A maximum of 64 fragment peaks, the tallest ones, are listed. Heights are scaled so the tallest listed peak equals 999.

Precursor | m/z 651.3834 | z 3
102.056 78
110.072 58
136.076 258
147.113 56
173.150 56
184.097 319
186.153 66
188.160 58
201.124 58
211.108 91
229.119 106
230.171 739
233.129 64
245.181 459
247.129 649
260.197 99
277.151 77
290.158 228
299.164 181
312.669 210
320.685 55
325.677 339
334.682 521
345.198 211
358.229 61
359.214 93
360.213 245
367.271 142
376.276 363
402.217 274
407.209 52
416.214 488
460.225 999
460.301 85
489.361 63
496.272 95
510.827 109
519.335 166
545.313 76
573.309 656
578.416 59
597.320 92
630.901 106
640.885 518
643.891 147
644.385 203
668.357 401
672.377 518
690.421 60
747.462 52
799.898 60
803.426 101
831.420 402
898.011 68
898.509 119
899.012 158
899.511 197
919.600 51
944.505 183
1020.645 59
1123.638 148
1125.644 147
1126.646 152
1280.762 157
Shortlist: {"[TMT6plex]-DDLVPYTGEK[TMT6plex]K[TMT6plex]": "99%"}
Calculated mass: 1951.1235 Da
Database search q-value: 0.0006
Source protein: Tropomodulin-4 (Tmod4, Q9JLH8)
Position in protein: 83-93
Species: Mus musculus
Neutral mass: 1951.128 Da
Order not fixed by the main ion series: P5-Y6, G8-E9
Interpreted peaks:
- 102.056: imm(E)
- 136.076: imm(Y)
- 230.171: tag ion
- 345.198: b1
- 367.271: y2(2+)
- 376.276: y1
- 460.225: b2
- 460.301: y4(2+)
- 510.827: y5(2+)
- 545.313: a3
- 573.309: b3
- 640.885: y7(2+)
- 644.385: a4
- 672.377: b4
- 690.421: y8(2+)
- 919.600: y4
- 1020.645: y5
- 1280.762: y7

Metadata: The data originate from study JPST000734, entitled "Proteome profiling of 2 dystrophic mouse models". The sample was taken from Mus musculus. Sample details: strain: C57BL/6 background; material: tibialis anterior muscle; health: mixed: healthy and Duchenne muscular dystrophy models; time: 16 weeks of age; multiplexed genotypes: wild type, mdx, mdx52 (3 mice each); fraction: IEF fraction 46. Digestion of the proteins employed trypsin. Tandem mass spectra were obtained on Q Exactive by means of HCD fragmentation.